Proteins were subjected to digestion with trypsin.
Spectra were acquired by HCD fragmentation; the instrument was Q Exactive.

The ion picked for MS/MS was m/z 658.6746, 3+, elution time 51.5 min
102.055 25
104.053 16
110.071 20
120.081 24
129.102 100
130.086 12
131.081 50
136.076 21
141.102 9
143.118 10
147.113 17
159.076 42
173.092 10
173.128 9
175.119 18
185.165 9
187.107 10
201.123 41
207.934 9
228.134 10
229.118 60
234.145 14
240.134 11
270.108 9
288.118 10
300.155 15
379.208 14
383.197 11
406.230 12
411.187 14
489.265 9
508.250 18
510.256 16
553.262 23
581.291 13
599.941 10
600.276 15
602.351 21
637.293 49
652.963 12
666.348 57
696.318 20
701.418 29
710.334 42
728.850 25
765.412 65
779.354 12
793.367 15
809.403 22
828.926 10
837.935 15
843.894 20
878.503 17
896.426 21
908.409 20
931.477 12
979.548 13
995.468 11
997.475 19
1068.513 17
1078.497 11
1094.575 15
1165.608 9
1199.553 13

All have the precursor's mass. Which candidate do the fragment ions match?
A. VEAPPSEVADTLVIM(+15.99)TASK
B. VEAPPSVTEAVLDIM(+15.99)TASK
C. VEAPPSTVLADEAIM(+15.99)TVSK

Option A.

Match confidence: high, 99%
Peaks accounted for: 102.055 is Imm-E, 104.053 is Imm-M, 129.102 is y1-H2O, 130.086 is y1-NH3, 147.113 is y1, 201.123 is a2, 229.118 is b2, 234.145 is y2, 270.108 is internal ADT-H2O, 288.118 is internal ADT, 300.155 is b3, 406.230 is y4, 411.187 is internal PPSE, 489.265 is y5-CH4SO, 510.256 is internal PPSEV, 553.262 is y5, 581.291 is b6, 602.351 is y6-CH4SO, 666.348 is y6, 701.418 is y7-CH4SO, 710.334 is b7, 765.412 is y7, 809.403 is b8, 828.926 is y16-H2O++, 837.935 is y16++, 878.503 is y8, 979.548 is y9, 995.468 is b10, 1078.497 is b11-H2O, 1094.575 is y10, 1165.608 is y11